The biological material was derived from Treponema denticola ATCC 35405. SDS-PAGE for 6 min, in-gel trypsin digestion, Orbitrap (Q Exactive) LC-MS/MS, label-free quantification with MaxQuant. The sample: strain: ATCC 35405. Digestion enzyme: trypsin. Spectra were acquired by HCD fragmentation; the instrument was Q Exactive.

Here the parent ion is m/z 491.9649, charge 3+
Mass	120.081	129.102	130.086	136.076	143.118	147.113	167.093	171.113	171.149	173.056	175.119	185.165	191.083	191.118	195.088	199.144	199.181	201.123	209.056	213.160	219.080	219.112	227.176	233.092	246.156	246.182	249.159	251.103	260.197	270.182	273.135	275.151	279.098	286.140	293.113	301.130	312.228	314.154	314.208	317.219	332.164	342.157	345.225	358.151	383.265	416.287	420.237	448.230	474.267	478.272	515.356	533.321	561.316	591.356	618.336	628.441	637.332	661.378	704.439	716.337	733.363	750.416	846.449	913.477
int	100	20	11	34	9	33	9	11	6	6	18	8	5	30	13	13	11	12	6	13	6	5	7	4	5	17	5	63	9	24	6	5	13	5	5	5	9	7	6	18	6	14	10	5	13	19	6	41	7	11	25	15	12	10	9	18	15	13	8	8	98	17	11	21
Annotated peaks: 129.102 [y1-H2O], 130.086 [y1-NH3], 136.076 [immonium Y], 147.113 [y1], 246.182 [y2], 270.182 [int. VVA], 286.140 [int. IGD], 312.228 [int. IVV], 317.219 [y3], 383.265 [int. IVVA], 416.287 [y4], 420.237 [a4], 448.230 [b4], 515.356 [y5], 533.321 [a5], 561.316 [b5], 618.336 [b6], 628.441 [y6], 716.337 [b7-NH3], 733.363 [b7], 846.449 [b8]
Ranked matches:
* RYAGIGDIIVVAVK (very strong, 99%)
PTMs: none | Formula: C68H116N18O18 | Bond coverage: 10 of 13 | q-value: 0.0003 | Organism: Treponema denticola